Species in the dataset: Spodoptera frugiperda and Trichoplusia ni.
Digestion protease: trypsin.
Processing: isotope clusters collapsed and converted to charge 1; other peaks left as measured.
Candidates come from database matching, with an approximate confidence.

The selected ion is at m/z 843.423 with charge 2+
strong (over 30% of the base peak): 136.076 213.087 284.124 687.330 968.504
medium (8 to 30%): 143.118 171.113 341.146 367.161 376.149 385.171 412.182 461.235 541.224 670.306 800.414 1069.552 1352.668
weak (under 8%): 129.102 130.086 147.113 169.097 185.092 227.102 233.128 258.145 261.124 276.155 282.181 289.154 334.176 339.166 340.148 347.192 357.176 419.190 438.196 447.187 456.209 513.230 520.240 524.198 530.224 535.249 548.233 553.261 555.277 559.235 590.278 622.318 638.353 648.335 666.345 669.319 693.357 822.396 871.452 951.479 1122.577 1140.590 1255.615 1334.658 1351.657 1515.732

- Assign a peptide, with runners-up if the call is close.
  * AVYPDATPALPENAEK (99%)

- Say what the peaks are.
  - y1-H2O, 129.102
- y1-NH3, 130.086
- Imm-Y, 136.076
- a2, 143.118
- y1, 147.113
- int PA, 169.097
- b2, 171.113
- int PD-CO, 185.092
- int PD, 213.087
- int PE, 227.102
- int YP-CO, 233.128
- y2-H2O, 258.145
- int YP, 261.124
- y2, 276.155
- int PAL, 282.181
- int PDA, 284.124
- b3, 334.176
- int PEN, 341.146
- y3, 347.192
- int YPD, 376.149
- int PDAT, 385.171
- int PENA, 412.182
- int YPDA, 447.187
- y4, 461.235
- int PENAE, 541.224
- int PDATPA, 553.261
- y5, 590.278
- int PALPEN, 622.318
- y6-H2O, 669.319
- y6-NH3, 670.306
- y6, 687.330
- y7, 800.414
- y8, 871.452
- y9-NH3, 951.479
- y9, 968.504
- y10, 1069.552
- y11-H2O, 1122.577
- y11, 1140.590
- y12, 1255.615
- y13-H2O, 1334.658
- y13, 1352.668
- y14, 1515.732

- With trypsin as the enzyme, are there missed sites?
  Missed cleavages: none.

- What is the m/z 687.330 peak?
  The peak at m/z 687.330 is assigned to y6, which represents the last 6 residues (PENAEK), charge 1+.

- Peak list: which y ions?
  y1, y2, y3, y4, y5, y6, y7, y8, y9, y10, y11, y12, y13 and y14.

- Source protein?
  NADH dehydrogenase [ubiquinone] 1 alpha subcomplex subunit 8 (LOC118280021, A0A2H1VPT1, Spodoptera frugiperda), residues 147 to 162.